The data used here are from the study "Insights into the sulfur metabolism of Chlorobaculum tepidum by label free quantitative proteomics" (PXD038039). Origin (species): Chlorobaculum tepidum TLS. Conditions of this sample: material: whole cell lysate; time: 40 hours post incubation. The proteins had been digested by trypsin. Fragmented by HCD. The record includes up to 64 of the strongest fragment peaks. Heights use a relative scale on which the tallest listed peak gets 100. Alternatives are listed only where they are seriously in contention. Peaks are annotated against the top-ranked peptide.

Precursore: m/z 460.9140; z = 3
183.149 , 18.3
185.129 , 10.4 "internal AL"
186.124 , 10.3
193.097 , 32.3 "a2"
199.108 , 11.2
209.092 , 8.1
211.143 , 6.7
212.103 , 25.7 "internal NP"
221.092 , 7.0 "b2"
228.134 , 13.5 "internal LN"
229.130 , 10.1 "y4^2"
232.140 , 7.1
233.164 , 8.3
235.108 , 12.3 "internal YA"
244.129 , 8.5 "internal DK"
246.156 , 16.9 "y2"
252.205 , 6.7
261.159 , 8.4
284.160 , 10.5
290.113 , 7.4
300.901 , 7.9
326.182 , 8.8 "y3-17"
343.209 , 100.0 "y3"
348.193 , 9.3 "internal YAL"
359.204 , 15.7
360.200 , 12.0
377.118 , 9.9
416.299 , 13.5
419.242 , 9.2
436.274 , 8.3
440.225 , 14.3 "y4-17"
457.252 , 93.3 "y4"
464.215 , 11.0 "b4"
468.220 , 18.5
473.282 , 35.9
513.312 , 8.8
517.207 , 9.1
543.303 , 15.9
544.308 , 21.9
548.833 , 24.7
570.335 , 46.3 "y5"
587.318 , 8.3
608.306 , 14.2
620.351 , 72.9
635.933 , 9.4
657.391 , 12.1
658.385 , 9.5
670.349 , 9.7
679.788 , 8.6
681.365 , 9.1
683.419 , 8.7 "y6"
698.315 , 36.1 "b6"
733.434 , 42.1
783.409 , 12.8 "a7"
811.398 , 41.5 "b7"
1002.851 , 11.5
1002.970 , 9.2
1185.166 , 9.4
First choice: GYDKYALLNPAR
Match confidence: 99%
Mods: none
Calculated monoisotopic mass: 1379.7197 Da
Precursor error: +0.3 ppm
Explained intensity: 49%
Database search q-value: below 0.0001
Source protein: Alcohol dehydrogenase, iron-containing (CT1152, Q8KDA2)
Protein positions: 292-303
Organism: Chlorobaculum tepidum
Measured neutral mass: 1379.720 Da
Residues whose order the peaks leave open: G1-Y2, D3-K4, Y5-A6, A11-R12
Apparently also in the isolation window: STLFLNAR, charge 2, m/z 461.26; its peaks: 360.200 [y3], 473.282 [y4], 620.351 [y5], 733.434 [y6]